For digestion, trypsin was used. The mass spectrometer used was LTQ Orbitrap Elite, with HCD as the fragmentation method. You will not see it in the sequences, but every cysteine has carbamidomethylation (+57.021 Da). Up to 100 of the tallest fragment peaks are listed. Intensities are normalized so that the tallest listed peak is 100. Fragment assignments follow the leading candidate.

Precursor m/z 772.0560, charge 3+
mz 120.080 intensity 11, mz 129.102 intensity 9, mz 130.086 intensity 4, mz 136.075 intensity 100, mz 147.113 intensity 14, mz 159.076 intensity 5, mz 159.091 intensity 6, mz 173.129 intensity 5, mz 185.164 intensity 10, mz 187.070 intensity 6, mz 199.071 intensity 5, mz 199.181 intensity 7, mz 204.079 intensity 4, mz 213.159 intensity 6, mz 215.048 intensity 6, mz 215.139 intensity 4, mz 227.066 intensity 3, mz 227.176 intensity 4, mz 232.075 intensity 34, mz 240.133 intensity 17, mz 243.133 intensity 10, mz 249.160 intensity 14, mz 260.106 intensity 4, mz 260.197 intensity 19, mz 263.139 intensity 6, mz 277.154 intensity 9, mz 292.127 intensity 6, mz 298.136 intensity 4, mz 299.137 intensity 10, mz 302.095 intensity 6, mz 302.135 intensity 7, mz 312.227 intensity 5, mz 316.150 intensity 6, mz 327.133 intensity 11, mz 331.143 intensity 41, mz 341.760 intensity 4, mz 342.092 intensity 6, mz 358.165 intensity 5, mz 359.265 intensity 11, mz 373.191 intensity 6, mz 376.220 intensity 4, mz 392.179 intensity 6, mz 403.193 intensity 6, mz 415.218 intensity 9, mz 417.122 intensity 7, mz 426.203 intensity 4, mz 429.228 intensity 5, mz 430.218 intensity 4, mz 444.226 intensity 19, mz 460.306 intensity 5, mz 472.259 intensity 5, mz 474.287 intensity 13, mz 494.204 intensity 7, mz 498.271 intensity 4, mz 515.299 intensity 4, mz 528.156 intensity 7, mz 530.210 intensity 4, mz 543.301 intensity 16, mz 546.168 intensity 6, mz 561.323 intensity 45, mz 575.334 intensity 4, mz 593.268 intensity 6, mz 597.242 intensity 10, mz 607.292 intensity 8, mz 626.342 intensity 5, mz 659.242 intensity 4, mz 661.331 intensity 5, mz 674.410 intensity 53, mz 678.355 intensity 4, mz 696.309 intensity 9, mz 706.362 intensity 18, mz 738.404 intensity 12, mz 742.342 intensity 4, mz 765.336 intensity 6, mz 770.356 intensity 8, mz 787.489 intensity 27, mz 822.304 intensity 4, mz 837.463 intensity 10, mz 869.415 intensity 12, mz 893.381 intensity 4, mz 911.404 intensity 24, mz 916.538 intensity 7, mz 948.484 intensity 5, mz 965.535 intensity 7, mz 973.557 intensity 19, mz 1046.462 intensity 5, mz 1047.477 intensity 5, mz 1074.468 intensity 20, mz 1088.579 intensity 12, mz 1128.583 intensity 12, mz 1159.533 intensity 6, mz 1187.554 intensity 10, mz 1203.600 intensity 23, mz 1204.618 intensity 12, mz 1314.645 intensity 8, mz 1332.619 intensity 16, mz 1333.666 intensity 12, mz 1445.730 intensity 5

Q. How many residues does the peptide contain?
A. Length: 20 residues.

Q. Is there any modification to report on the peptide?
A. No, none.

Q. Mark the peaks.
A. y1 147.113, y2 260.197, y3 359.265, y4 474.287, y5 561.323, y6 674.410, y7 787.489, y8 916.538, y9 973.557, y10 1088.579, y11 1203.600, y13 1445.730, b2 232.075, b3 331.143, b4 444.226, b5 543.301, b6 706.362, b7 869.415, y1-H2O 129.102, y1-NH3 130.086, y12-H2O 1314.645, a2 204.079, a5 515.299, internal GE-CO 159.076, internal VI-CO 185.164, internal GE 187.070, internal II-CO 199.181, internal VI 213.159, internal IE-CO 215.139, internal II 227.176, internal IE 243.133, internal YI-CO 249.160, internal CV 260.106, internal VY 263.139, internal YI 277.154, internal YY-CO 299.137, internal DGE 302.095, internal SDV 302.135, internal VIV 312.227, internal ISD 316.150, internal YY 327.133, internal CVI 373.191, internal IVY 376.220, internal ISDV 415.218, internal EDDG 417.122, internal VYY 426.203, internal CVIV 472.259, imm Y 136.075

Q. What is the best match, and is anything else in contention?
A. ACVIVYYIEDDGEIISDVLK
Confidence: 0.99